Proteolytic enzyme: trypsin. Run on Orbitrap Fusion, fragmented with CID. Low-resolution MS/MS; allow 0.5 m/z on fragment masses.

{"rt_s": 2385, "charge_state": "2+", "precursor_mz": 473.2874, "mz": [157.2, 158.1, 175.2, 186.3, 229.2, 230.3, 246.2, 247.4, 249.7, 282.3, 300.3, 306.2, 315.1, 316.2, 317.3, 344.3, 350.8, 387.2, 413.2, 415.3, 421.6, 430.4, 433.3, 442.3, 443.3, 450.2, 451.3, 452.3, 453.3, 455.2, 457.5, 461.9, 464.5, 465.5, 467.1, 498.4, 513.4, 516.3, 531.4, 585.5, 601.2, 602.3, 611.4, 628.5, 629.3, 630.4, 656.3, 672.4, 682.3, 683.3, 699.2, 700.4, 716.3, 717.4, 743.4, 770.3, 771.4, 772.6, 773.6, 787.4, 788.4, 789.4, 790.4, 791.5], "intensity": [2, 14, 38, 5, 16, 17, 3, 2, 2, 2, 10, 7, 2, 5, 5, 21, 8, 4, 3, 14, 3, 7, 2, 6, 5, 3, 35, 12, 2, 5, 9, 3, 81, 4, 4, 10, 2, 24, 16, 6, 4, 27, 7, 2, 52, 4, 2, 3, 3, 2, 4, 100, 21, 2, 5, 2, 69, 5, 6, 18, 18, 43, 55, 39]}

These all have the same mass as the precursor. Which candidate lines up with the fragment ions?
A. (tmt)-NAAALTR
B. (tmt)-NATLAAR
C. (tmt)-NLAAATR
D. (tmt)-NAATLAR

Option: B; peptide: (tmt)-NATLAAR.

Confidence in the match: confident, 99%
Identified fragments:
ion	m/z
y1+ +R	175.2
y2+ +A	246.2
y4+ +LA	430.4
y5+ +T	531.4
y6+ +A	602.3
b1+ +(tmt)-N	344.3
b2+ +A	415.3
b3+ +T	516.3
b4+ +L	629.3
b5+ +A	700.4
b6+ +A	771.4
y1-H2O+	157.2
y1-NH3+	158.1
y2-NH3+	229.2
y4-NH3+	413.2
b3-H2O+	498.4
b4-H2O+	611.4
b5-H2O+	682.3
a1+	316.2
a2+	387.2
a5+	672.4
a6+	743.4
parent-H2O++	464.5
b4+ iso1	630.4